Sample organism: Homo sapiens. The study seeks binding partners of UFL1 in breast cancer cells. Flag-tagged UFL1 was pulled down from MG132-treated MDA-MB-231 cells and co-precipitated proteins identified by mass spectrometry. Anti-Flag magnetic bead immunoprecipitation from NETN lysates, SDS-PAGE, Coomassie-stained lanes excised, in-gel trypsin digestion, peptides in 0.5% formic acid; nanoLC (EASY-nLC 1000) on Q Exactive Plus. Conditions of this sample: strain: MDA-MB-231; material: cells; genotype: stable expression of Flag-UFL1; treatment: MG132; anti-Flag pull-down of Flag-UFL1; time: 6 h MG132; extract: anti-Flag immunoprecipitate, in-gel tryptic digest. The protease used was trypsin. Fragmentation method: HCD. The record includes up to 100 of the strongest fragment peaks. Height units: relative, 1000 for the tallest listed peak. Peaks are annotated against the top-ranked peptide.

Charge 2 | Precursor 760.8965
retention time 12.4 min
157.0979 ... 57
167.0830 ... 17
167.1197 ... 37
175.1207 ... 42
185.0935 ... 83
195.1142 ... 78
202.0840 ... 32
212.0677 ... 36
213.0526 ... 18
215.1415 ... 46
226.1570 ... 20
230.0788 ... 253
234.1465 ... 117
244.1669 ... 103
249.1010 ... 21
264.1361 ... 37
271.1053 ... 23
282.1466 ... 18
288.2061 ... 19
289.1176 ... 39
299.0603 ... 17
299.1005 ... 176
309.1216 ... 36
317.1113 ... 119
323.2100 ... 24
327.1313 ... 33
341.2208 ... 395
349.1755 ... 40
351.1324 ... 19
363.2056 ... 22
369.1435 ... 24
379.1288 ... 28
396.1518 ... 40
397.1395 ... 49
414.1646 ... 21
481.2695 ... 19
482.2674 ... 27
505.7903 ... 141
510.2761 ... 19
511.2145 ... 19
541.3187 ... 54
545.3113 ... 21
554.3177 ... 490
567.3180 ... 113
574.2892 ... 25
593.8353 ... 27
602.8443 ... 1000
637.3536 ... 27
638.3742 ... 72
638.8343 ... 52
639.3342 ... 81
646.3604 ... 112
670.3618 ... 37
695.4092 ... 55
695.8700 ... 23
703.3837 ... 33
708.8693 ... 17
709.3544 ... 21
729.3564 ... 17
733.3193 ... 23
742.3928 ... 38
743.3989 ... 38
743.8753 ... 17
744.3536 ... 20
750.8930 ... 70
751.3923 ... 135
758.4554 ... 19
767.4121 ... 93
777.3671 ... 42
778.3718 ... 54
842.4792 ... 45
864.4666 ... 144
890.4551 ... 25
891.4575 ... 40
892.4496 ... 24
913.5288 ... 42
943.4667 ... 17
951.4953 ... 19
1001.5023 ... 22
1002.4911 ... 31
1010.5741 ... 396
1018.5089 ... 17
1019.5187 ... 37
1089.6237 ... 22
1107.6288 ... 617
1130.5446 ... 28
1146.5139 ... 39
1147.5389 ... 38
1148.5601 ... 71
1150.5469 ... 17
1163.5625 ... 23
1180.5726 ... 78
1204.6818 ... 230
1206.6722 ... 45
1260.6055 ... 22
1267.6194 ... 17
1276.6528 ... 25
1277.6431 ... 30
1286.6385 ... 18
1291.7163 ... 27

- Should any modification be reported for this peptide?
  No modifications to list.

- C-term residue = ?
  K (lysine).

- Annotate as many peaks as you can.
  244.1669 y2 | 341.2208 y3 | 567.3180 y5 | 695.4092 y6 | 842.4792 y7 | 913.5288 y8 | 1010.5741 y9 | 505.7903 y9^2+ | 1107.6288 y10 | 554.3177 y10^2+ | 1204.6818 y11 | 602.8443 y11^2+ | 1291.7163 y12 | 646.3604 y12^2+ | 703.3837 y13^2+ | 230.0788 b2 | 317.1113 b3 | 414.1646 b4 | 511.2145 b5 | 1180.5726 b11 | 226.1570 y2-H2O | 323.2100 y3-H2O | 1089.6237 y10-H2O | 545.3113 y10-H2O^2+ | 593.8353 y11-H2O^2+ | 637.3536 y12-H2O^2+ | 212.0677 b2-H2O | 213.0526 b2-NH3 | 299.1005 b3-H2O | 396.1518 b4-H2O | 397.1395 b4-NH3 | 1260.6055 b12-NH3 | 202.0840 a2 | 289.1176 a3 | 157.0979 int SP-CO | 167.0830 int SP-H2O | 167.1197 int PP-CO | 185.0935 int SP | 195.1142 int PP | 264.1361 int SPP-H2O | 282.1466 int SPP | 363.2056 int PPPA | 510.2761 int PPPAF | 541.3187 int PPAFK | 638.3742 int PPPAFK | 670.3618 int PAFKPE

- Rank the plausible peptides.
  DNSPPPAFKPEPPK
Match confidence: almost certain, 99%

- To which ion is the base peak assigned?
  Peak at m/z 602.8443, assigned y11^2+: the last 11 residues (PPPAFKPEPPK), charge 2+.